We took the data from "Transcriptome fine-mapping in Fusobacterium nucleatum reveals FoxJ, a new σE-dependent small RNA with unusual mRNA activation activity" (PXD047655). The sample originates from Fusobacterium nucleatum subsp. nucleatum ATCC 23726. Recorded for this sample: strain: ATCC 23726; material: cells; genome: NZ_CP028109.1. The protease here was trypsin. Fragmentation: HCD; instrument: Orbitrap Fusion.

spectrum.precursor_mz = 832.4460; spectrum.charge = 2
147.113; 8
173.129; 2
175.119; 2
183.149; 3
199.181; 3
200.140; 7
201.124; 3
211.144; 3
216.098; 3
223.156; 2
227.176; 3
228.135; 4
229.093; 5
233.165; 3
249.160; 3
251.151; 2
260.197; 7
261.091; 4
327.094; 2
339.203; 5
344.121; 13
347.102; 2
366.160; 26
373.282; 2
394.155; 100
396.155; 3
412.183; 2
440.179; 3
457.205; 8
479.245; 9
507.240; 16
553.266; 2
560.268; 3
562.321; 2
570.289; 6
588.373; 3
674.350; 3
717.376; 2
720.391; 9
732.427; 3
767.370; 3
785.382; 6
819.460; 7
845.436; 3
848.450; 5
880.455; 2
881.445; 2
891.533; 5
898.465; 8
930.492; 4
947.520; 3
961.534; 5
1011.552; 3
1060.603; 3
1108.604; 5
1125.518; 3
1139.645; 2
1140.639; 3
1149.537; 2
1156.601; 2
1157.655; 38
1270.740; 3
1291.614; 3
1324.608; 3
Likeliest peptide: C(pyrocam)LHLPLQSGSSQILK
Reliability: likely, 70%
Competing matches: none of these, unlikely, 30%
Fragment assignments:
147.113; 8 "y1"
173.129; 2 "?"
175.119; 2 "?"
183.149; 3 "int(LP-CO)"
199.181; 3 "int(IL-CO)"
200.140; 7 "?"
201.124; 3 "?"
211.144; 3 "int(LP)"
216.098; 3 "int(QS)"
223.156; 2 "int(LH-CO)"
227.176; 3 "int(IL)"
228.135; 4 "?"
229.093; 5 "?"
233.165; 3 "?"
249.160; 3 "?"
251.151; 2 "int(LH)"
260.197; 7 "y2"
261.091; 4 "?"
327.094; 2 "?"
339.203; 5 "int(PLQ)"
344.121; 13 "?"
347.102; 2 "?"
366.160; 26 "a3"
373.282; 2 "y3"
394.155; 100 "b3"
396.155; 3 "?"
412.183; 2 "?"
440.179; 3 "?"
457.205; 8 "?"
479.245; 9 "a4"
507.240; 16 "b4"
553.266; 2 "?"
560.268; 3 "?"
562.321; 2 "?"
570.289; 6 "int(PLQSGS)"
588.373; 3 "y5"
674.350; 3 "?"
717.376; 2 "b6"
720.391; 9 "?"
732.427; 3 "y7"
767.370; 3 "?"
785.382; 6 "?"
819.460; 7 "y8"
845.436; 3 "b7"
848.450; 5 "?"
880.455; 2 "?"
881.445; 2 "?"
891.533; 5 "?"
898.465; 8 "?"
930.492; 4 "y9-NH3"
947.520; 3 "y9"
961.534; 5 "?"
1011.552; 3 "?"
1060.603; 3 "y10"
1108.604; 5 "?"
1125.518; 3 "?"
1139.645; 2 "y11-H2O"
1140.639; 3 "y11-NH3"
1149.537; 2 "?"
1156.601; 2 "?"
1157.655; 38 "y11"
1270.740; 3 "y12"
1291.614; 3 "b12"
1324.608; 3 "?"